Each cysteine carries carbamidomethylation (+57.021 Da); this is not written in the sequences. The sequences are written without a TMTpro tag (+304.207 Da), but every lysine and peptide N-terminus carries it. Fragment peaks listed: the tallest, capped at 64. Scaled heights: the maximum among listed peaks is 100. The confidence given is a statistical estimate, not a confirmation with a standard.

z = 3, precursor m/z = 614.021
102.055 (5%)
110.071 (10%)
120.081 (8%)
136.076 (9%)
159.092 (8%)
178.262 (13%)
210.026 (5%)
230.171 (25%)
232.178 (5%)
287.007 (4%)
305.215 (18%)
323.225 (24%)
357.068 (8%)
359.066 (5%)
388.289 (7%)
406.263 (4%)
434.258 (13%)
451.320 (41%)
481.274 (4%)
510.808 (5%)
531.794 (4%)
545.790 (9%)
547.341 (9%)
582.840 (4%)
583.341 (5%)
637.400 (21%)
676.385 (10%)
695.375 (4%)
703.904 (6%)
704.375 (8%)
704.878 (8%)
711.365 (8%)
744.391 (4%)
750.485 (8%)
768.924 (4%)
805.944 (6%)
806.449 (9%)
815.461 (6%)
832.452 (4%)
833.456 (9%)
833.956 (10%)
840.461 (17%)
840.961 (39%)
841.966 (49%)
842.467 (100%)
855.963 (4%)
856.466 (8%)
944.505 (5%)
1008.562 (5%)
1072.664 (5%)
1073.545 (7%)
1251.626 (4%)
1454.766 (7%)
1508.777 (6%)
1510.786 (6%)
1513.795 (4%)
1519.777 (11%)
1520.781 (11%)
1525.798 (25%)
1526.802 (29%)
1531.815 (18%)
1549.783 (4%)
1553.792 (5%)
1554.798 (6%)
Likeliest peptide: ELEREELWK
Posterior probability: 99%
Modified residues: only the fixed ones
Elemental formula: C71[13C]14H136N16[15N]4O24
Matched intensity: 25%
Protein's organism: Mus musculus
Measured neutral mass: 1839.041 Da
Residues whose order the peaks leave open: none
Fragment ions:
- 102.06: imm(E)
- 159.09: imm(W)
- 305.22: intact tag
- 406.26: a1
- 434.26: b1
- 451.32: y1
- 545.79: b6^2
- 547.34: b2
- 582.84: y6^2
- 583.34: y6^2 iso1
- 637.40: y2
- 676.39: b3
- 695.38: b8^2
- 703.90: y8^2
- 750.49: y3
- 815.46: b4-NH3
- 944.51: b5-NH3
- 1008.56: y5
- 1073.55: b6-NH3

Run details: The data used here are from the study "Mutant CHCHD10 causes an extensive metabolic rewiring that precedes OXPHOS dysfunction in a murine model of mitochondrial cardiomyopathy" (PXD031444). organism=Mus musculus. Proteins were proteolysed with trypsin. Data were collected with HCD fragmentation on Orbitrap Fusion Lumos.